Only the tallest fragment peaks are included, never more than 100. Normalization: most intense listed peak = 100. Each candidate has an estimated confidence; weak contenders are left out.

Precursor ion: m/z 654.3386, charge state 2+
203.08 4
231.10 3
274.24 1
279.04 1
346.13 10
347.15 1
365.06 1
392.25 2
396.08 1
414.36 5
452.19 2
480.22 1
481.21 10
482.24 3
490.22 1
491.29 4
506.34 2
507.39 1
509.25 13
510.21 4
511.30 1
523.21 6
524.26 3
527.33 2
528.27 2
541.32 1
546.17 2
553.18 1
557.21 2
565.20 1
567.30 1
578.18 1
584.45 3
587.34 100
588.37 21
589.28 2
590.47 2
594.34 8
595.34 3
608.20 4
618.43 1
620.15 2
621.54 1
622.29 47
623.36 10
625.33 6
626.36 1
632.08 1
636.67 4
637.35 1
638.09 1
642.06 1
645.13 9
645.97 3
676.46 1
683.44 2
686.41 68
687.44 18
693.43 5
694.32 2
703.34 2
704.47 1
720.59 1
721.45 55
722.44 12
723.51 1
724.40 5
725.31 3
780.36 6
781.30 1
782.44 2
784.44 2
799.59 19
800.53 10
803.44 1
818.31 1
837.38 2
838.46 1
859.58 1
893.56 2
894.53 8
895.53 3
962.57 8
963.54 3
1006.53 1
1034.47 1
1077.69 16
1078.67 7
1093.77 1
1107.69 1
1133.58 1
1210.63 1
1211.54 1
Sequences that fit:
- MVDYIVPSEVR, 0.99
Modified residues: none; Molecular formula: C58H94N14O18S; Monoisotopic mass: 1306.6591 Da; Precursor mass error: +2.7 ppm; Share of listed intensity explained: 77%; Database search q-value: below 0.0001; Precursor neutral mass: 1306.663 Da; Order not shown by the fragments: M1-V2, P7-R11
Explained peaks: 587.34 = y(5), 686.41 = y(6), 799.59 = y(7), 962.57 = y(8), 1077.69 = y(9), 231.10 = b(2), 346.13 = b(3), 509.25 = b(4), 622.29 = b(5), 721.45 = b(6), 491.29 = b(4)-H2O, 203.08 = a(2), 481.21 = a(4), 594.34 = a(5), 693.43 = a(6), 645.13 = parent-H2O 2+, 510.21 = b(4) iso1, 588.37 = y(5) iso1, 623.36 = b(5) iso1, 687.44 = y(6) iso1, 722.44 = b(6) iso1, 800.53 = y(7) iso1, 963.54 = y(8) iso1, 1078.67 = y(9) iso1

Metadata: Biological source: Cutibacterium granulosum DSM 20700. The digestion used trypsin. These are CID spectra acquired on Orbitrap Fusion Lumos. Fragment m/z values are accurate only to about 0.5.